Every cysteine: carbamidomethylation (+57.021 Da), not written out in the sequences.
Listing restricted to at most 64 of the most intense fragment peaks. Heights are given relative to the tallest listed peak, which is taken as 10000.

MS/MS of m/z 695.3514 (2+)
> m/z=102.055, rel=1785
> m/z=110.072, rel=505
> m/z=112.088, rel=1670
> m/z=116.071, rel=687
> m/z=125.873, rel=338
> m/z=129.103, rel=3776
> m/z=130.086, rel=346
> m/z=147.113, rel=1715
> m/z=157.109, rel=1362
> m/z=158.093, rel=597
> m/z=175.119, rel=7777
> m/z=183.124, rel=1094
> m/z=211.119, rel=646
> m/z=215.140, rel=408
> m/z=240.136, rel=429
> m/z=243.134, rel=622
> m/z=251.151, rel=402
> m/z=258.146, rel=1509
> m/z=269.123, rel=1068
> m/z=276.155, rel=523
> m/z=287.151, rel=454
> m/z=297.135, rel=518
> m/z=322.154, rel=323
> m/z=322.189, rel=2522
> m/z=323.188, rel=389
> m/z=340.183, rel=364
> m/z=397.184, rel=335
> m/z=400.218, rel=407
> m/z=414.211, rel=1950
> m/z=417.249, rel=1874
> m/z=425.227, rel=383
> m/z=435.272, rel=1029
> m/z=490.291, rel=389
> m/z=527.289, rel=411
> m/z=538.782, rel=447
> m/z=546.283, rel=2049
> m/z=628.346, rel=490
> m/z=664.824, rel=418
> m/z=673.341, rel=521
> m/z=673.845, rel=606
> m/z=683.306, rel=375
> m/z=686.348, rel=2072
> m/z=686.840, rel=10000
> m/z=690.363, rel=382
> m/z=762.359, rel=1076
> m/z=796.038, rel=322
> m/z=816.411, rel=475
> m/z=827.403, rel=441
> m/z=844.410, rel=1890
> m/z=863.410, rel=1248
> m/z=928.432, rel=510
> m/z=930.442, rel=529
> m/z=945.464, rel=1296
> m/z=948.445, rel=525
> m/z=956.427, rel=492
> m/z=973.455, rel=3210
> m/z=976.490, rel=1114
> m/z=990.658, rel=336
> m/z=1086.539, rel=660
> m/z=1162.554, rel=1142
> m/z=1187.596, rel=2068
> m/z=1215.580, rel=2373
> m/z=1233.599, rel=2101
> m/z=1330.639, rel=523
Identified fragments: 102.055 imm. E, 112.088 imm. R-NH3, 157.109 y1-H2O, 158.093 y1-NH3, 175.119 y1, 211.119 b2-NH3, 215.140 int. LT, 243.134 int. EL, 397.184 b4-NH3, 400.218 y3-NH3, 414.211 b4, 417.249 y3, 527.289 b5, 546.283 y4, 628.346 b6, 686.348 parent-H2O²⁺, 686.840 parent-NH3²⁺, 762.359 y6, 827.403 b8-NH3, 844.410 b8, 863.410 y7, 945.464 a9, 956.427 b9-NH3, 973.455 b9, 976.490 y8, 1086.539 b10, 1162.554 y10, 1215.580 b11, 1233.599 y11
Peptide call: RAGELTSEELER
Chance of being right: 99%
Error: -1.0 ppm; Share of listed intensity explained: 66%; Bonds covered: 9 of 11; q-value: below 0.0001; Species: Neurospora crassa; Order taken from the database: G3-E4, S7-E8

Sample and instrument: Taxon: Neurospora crassa. The sample: strain: FGSC 2489; genotype: wild type; medium: Vogel's salts, pre-grown on 2% sucrose; treatment: D-galacturonic acid + L-rhamnose; dose: 1 mM each; time: 2 minute. Proteins were proteolysed with trypsin. Mass spectrometer used: Q Exactive.